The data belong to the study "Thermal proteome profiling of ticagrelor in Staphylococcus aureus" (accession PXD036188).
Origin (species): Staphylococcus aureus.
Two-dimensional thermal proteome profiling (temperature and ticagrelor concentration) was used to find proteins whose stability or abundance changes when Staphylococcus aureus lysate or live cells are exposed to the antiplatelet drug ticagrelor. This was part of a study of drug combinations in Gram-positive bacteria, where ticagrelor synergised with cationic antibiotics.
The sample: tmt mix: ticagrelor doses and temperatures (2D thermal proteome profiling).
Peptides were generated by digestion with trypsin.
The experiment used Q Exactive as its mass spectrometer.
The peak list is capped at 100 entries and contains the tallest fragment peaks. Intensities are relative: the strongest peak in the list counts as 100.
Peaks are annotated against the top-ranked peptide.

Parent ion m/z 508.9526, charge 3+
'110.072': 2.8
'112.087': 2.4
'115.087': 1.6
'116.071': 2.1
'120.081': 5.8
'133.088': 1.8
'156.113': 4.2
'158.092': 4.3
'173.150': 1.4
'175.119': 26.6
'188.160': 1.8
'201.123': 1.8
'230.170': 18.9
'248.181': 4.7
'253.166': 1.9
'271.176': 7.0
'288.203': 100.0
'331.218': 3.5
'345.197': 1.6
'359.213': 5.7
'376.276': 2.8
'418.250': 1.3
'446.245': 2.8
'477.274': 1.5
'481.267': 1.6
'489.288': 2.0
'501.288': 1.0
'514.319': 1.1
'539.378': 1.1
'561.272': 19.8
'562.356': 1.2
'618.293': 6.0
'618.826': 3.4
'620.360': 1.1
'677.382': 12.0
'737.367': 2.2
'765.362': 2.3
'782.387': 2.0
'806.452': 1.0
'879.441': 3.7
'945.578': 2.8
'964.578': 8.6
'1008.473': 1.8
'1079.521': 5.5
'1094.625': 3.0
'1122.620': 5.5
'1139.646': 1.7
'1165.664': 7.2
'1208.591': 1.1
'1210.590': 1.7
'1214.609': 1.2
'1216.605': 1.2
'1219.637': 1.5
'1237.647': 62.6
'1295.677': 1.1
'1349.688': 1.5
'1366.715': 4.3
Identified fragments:
ion	m/z
y1	175.12
y2	288.20
y6	964.58
b1	359.21
b2	446.25
b3	561.27
b4	618.29
b5	765.36
b6	1122.62
b7	1237.65
y1-NH3	158.09
y2-NH3	271.18
b7-H2O	1219.64
a1	331.22
a2	418.25
a5	737.37
a6	1094.63
int. GFK[TMT6plex]	562.36
int. FK[TMT6plex]D	620.36
int. DGFK[TMT6plex]	677.38
imm(R-NH3)	112.09
imm(F)	120.08
whole tag	230.17
Top hit: [TMT6plex]-ESDGFK[TMT6plex]DIR
Probability: 0.99
Also possible: none found
Modified residues: a TMT 6/10/11-plex tag on the N-terminus and a TMT 6/10/11-plex tag on K6; Molecular formula: C61[13C]8H111N15[15N]2O21; Monoisotopic mass: 1523.8350 Da; Precursor error: +0.7 ppm; Share of listed intensity explained: 80%; Cleavages seen: 8 of 8; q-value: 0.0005